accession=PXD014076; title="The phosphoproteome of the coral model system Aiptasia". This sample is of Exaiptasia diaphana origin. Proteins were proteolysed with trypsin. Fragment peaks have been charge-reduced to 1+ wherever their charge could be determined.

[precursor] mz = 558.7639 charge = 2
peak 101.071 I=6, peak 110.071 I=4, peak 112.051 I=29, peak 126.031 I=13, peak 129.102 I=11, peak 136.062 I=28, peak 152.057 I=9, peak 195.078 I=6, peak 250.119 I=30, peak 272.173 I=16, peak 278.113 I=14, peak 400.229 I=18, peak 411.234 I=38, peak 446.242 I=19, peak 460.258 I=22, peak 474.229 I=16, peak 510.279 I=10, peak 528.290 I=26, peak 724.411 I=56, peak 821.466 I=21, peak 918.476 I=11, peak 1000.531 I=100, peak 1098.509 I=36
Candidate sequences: {"QS(ph)PPVQQPR": "almost certain"}
Modified residues: phosphorylation on S2
Formula: C44H74N15O17P
Calculated monoisotopic mass: 1115.5125 Da
Mass error: +0.7 ppm
Explained intensity: 35%
Protein: Protein CASC3 (A0A913XMM3)
Location: 454-462
Neutral mass: 1115.513 Da
Peak identities:
peak 101.071 I=6 [a1+], peak 110.071 I=4 [unassigned], peak 112.051 I=29 [unassigned], peak 126.031 I=13 [unassigned], peak 129.102 I=11 [unassigned], peak 136.062 I=28 [unassigned], peak 152.057 I=9 [unassigned], peak 195.078 I=6 [unassigned], peak 250.119 I=30 [unassigned], peak 272.173 I=16 [y2+], peak 278.113 I=14 [unassigned], peak 400.229 I=18 [y3+], peak 411.234 I=38 [y7++], peak 446.242 I=19 [unassigned], peak 460.258 I=22 [unassigned], peak 474.229 I=16 [unassigned], peak 510.279 I=10 [y4-H2O+], peak 528.290 I=26 [y4+], peak 724.411 I=56 [y6+], peak 821.466 I=21 [y7+], peak 918.476 I=11 [unassigned], peak 1000.531 I=100 [unassigned], peak 1098.509 I=36 [unassigned]